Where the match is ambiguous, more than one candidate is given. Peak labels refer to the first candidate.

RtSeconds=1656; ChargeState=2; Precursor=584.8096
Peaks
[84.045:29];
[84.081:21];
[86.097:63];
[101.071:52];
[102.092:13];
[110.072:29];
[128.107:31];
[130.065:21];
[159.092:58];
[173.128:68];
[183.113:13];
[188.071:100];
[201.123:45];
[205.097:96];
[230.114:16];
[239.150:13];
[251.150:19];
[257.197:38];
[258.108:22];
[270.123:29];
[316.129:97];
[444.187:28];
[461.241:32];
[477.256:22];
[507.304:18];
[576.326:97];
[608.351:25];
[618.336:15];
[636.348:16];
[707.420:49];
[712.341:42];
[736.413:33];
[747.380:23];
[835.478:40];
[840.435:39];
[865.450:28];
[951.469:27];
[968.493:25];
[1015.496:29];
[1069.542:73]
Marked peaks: 205.097 (y1), 712.341 (y5), 840.435 (y6), 968.493 (y7), 1069.542 (y8), 201.123 (b2), 707.420 (b6), 835.478 (b7), 316.129 (y2-H2O), 444.187 (y3-H2O), 951.469 (y7-NH3), 183.113 (b2-H2O), 576.326 (b5-H2O), 173.128 (a2), 230.114 (TQ internal), 251.150 (HI internal), 258.108 (QE internal), 507.304 (QKHI internal), 84.045 (immonium E-H2O), 84.081 (immonium K-NH3), 86.097 (immonium L/I), 101.071 (immonium Q), 110.072 (immonium H), 159.092 (immonium W)
Peptide: VTQKHIQEW (0.99)
Chemical formula: C53H81N15O15; Matched intensity: 70%; Backbone bonds with an ion: 7 of 8; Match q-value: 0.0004; Protein match: DNA (cytosine-5)-methyltransferase 3A (DNMT3A, Q9Y6K1); Organism: Homo sapiens; Precursor neutral mass: 1167.605 Da; Stretches of unproven order: H5-I6

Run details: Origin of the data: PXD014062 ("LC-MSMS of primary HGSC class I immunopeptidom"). The sample was prepared from Homo sapiens. The sample: material: ovarian tumor tissue; clinical group: high-grade serous ovarian carcinoma; extract: MHC class I immunoprecipitated peptides (W6/32). Undigested sample; no protease applied. The experiment used Q Exactive HF as its mass spectrometer.